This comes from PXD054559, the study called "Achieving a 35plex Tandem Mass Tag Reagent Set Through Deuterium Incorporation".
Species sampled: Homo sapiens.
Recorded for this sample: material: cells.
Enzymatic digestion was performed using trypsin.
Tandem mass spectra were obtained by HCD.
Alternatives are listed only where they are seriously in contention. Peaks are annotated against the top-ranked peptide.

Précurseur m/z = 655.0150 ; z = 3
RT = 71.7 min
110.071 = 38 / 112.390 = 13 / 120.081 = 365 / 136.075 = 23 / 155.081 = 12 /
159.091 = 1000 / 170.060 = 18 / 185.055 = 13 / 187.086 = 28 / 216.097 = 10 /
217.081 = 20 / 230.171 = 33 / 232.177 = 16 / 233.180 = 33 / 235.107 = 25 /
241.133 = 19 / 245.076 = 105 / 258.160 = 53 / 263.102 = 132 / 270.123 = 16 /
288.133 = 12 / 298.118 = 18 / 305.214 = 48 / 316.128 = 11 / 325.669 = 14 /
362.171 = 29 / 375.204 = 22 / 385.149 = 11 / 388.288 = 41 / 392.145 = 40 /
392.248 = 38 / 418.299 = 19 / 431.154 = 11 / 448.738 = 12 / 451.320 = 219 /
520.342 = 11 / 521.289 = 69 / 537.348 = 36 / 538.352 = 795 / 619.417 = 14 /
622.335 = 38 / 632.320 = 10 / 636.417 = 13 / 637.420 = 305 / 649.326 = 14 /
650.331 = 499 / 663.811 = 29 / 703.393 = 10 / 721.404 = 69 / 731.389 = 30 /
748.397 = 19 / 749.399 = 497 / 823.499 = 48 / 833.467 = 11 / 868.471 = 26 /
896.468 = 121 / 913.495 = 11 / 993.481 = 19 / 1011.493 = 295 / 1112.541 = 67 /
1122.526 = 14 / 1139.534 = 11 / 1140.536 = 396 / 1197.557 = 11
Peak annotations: 451.32 y1, 538.35 y2, 637.42 y3, 823.50 y4, 392.25 b1, 521.29 b2, 650.33 b3, 749.40 b4, 896.47 b5, 1011.49 b6, 1140.54 b7, 520.34 y2-H2O, 632.32 b3-H2O, 731.39 b4-H2O, 993.48 b6-H2O, 1122.53 b7-H2O, 622.34 a3, 721.40 a4, 868.47 a5, 1112.54 a7, 217.08 DE-CO internal, 235.11 FD-CO internal, 245.08 DE internal, 263.10 FD internal, 288.13 EW-CO internal, 298.12 EW-H2O internal, 316.13 EW internal, 362.17 VFD internal, 392.15 FDE internal, 431.15 DEW internal, 120.08 Imm-F, 159.09 Imm-W, 305.21 cleaved tag
First choice: [TMTpro]-SEEVFDEWVSK[TMTpro] (99%)
Theoretical neutral mass: 1962.0232 Da | Precursor error: +0.0 ppm | Bond coverage: 10 of 10 | Precursor neutral mass: 1962.023 Da